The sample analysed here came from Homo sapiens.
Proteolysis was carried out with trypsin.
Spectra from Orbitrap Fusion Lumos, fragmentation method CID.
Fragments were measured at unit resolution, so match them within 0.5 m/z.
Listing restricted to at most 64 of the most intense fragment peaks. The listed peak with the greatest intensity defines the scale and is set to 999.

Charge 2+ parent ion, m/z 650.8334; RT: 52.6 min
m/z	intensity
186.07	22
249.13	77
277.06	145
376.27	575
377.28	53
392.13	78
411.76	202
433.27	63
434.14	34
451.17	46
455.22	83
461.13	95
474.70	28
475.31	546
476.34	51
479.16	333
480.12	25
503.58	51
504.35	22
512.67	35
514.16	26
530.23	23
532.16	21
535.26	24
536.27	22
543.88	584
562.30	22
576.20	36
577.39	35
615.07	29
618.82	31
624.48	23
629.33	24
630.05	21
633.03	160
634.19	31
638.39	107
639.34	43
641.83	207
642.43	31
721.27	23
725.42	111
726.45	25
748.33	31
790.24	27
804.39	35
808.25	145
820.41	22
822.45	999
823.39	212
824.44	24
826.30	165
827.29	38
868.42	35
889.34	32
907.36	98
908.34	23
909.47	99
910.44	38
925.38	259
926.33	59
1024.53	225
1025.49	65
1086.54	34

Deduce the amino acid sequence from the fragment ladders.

The precursor, m/z 650.8334 with charge state 2+, has neutral mass 1299.652 Da.

From a start of water plus a proton (19.018), the y ions read from the C-terminal end:
y1 376.27: +357.25 = K(+229.16)
y2 475.31: +99.04 = V
y3 638.39: +163.08 = Y
y4 725.42: +87.03 = S
y5 822.45: +97.03 = P
y6 909.47: +87.02 = S
y7 1024.53: +115.06 = D
Taking the last y ion from MH+ leaves 276.13 = a gap consistent with E + F, or E + M(+15.99), or L/I + Y

The b ladder begins at 1.007 (a proton) and is read from the N-terminus:
b2 277.06: +276.05 = a gap consistent with E + F, or E + M(+15.99), or L/I + Y
b3 392.13: +115.07 = D
b4 479.16: +87.03 = S
b5 576.20: +97.04 = P
b7 826.30: +250.10 = a gap consistent with H + L/I, or S + Y
b8 925.38: +99.08 = V
Last b ion to MH+ minus water: 357.27 = K(+229.16)

Result: [gap 276.05]DSPSYVK(tmt), incomplete where a mass is shown.

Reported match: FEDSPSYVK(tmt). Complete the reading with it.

The gap of 276.05 is FE, calculated 276.111.
Total: 1299.655 Da calculated, 1299.652 Da from the precursor.

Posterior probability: 0.99
Peaks accounted for:
ion	m/z
y5	822.45
y1	376.27
y2	475.31
b4	479.16
b8	925.38
y7	1024.53
y5 13C	823.39
prec-H2O++	641.83
y5++	411.76
b7	826.30
b7-H2O	808.25
b2	277.06
y4	725.42
y3	638.39
y6	909.47
b8-H2O	907.36
b4-H2O	461.13
y6++	455.22
b3	392.13
a2	249.13
y7 13C	1025.49
b8 13C	926.33
y1 13C	377.28
y2 13C	476.34
a4	451.17
y3 13C	639.34
y6 13C	910.44
b7 13C	827.29
b5	576.20
y5-H2O	804.39
b4 13C	480.12
y4 13C	726.45
b8-H2O 13C	908.34